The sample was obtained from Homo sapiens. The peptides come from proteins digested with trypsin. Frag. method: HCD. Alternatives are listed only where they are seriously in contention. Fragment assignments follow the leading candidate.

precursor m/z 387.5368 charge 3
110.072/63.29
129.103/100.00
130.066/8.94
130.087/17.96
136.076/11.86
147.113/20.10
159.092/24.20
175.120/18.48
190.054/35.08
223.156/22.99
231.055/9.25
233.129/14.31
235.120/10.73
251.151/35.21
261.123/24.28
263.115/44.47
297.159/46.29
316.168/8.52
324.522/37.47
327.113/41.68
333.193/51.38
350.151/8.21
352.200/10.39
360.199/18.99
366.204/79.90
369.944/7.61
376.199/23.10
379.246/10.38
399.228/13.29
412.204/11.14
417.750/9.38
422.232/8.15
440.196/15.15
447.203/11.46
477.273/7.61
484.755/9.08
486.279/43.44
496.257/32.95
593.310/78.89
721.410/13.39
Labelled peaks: 147.113 is y1; 333.193 is y2; 496.257 is y3; 593.310 is y4; 297.159 is y4^2+; 721.410 is y5; 417.750 is y6^2+; 486.279 is y7^2+; 324.522 is y7^3+; 190.054 is b1; 327.113 is b2; 440.196 is b3; 129.103 is y1-H2O; 130.087 is y1-NH3; 316.168 is y2-NH3; 263.115 is b2-CH4SO; 376.199 is b3-CH4SO; 412.204 is a3; 366.204 is prec-CH4SO^3+; 223.156 is HL-CO internal; 233.129 is PY-CO internal; 251.151 is HL internal; 261.123 is PY internal; 350.151 is YW internal; 379.246 is HLK internal; 447.203 is PYW internal; 110.072 is imm. H; 136.076 is imm. Y; 159.092 is imm. W
First choice: (+42.01)-M(+15.99)HLKPYWK
Match confidence: confident
Alternative assignments: none close
Molecular formula: C56H81N13O12S
Backbone bonds with an ion: 7 of 7
Protein's organism: Homo sapiens